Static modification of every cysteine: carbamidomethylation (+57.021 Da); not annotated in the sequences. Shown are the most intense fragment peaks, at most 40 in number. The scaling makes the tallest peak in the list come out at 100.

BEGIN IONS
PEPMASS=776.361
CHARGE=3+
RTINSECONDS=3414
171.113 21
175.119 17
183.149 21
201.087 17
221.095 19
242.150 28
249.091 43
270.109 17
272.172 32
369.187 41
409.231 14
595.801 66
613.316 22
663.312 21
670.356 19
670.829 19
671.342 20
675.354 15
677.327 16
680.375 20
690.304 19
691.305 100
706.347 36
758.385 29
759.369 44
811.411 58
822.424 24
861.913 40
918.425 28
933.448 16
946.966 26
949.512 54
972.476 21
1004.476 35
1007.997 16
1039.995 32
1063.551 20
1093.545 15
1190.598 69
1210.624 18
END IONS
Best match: M[+15.9949]TADGLTDLVNHTTM[+15.9949]FRDEK
Certainty: 60%
Measured neutral mass: 2326.061 Da
Matched peaks:
y14(2+): 861.913
y16(2+) +GL: 946.966
y17(2+) +D: 1004.476
y18(2+) +A: 1039.995
b2 +M[+15.9949]T: 249.091
y5-NH3: 677.327
y17-CH4SO(2+): 972.476
y18-CH4SO(2+): 1007.997
a2: 221.095

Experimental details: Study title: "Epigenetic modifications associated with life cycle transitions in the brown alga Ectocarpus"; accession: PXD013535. The analysed material came from Ectocarpus siliculosus. Sample conditions: strain: Ec32; material: histones from isolated nuclei; extract: acid-extracted histones, SDS-PAGE gel band, protease digest. enzyme=trypsin. Mass spectrometer: Q Exactive HF-X. Fragmentation method: HCD.